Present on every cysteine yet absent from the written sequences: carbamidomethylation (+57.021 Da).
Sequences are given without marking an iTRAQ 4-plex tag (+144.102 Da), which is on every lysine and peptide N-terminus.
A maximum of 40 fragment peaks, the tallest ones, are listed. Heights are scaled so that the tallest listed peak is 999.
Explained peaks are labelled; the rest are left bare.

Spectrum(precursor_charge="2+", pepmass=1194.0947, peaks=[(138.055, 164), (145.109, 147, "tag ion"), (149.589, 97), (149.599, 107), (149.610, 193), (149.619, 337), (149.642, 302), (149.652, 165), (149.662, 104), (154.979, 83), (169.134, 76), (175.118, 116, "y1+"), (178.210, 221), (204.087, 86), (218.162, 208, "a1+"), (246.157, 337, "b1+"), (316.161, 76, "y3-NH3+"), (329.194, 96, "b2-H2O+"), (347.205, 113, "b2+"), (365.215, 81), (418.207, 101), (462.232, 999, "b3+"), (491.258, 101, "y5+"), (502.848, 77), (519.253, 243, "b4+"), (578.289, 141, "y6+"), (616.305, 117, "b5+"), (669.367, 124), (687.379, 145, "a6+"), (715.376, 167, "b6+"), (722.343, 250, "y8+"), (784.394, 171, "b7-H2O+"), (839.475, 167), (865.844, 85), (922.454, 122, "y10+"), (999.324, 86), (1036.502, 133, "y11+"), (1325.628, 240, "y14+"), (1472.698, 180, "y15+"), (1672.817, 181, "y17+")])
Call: TTN[Deamidated]GPVSLFSTTNTVGSSGTTGR (almost certain)
Modifications: deamidation on N3 | Formula: C96[13C]3H163N28[15N]O39 | Monoisotopic mass: 2386.1734 Da | Share of listed intensity explained: 62% | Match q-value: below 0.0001 | Species: Mus musculus | Neutral mass: 2386.175 Da

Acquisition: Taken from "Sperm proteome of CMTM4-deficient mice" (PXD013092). Species sampled: Mus musculus. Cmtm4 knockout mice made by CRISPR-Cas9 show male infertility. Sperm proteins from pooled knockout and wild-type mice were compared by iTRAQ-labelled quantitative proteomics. The sample: material: sperm; itraq mix: Cmtm4 knockout and wild type. The sample was digested using trypsin. Measured on Q Exactive.